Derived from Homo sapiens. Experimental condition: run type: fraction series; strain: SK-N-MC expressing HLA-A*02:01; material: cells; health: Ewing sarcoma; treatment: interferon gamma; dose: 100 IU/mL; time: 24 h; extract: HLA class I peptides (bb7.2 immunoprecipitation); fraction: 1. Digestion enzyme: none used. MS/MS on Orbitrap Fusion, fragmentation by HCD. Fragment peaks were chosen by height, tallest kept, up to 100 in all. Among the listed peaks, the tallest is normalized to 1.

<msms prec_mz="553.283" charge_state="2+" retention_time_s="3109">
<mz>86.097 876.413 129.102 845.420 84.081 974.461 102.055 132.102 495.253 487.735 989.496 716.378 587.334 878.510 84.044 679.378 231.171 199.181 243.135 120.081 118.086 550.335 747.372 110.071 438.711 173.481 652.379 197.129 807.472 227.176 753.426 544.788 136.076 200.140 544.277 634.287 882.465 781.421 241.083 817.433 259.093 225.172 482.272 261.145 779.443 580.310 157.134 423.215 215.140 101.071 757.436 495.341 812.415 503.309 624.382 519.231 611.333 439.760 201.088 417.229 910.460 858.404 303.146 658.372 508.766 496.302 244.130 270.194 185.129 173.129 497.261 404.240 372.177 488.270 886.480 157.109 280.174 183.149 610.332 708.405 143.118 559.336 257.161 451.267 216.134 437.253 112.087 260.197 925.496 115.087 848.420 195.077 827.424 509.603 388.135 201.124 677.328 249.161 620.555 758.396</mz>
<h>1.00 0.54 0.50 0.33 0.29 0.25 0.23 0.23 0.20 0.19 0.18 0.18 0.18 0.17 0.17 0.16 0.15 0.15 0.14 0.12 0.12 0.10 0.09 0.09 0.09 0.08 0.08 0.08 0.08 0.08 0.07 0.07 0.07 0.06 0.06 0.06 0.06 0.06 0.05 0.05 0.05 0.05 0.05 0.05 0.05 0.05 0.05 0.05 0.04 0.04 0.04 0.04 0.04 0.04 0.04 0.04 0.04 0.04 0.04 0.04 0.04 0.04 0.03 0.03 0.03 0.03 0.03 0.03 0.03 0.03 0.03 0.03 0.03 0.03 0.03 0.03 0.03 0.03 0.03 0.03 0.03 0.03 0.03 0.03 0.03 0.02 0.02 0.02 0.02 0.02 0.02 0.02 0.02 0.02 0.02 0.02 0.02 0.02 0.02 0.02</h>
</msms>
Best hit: RLM(ox)AVEEEL (moderate); else RLMSVEEEL (very weak)
The fragments do not clearly separate these candidates.
Assigned peaks for the leading candidate:
86.097,L/I immonium
845.420,b7
974.461,b8
102.055,E immonium
132.102,y1
487.735,b8++
716.378,b6
587.334,b5
84.044,E-H2O immonium
243.135,y2-H2O
652.379,b6-CH4SO
544.277,p-H2O++
781.421,b7-CH4SO
261.145,y2
423.215,b7++
519.231,y4
417.229,b3
910.460,b8-CH4SO
270.194,b2
372.177,y3-H2O
488.270,b4
559.336,a5
112.087,R-NH3 immonium
388.135,int(EEE)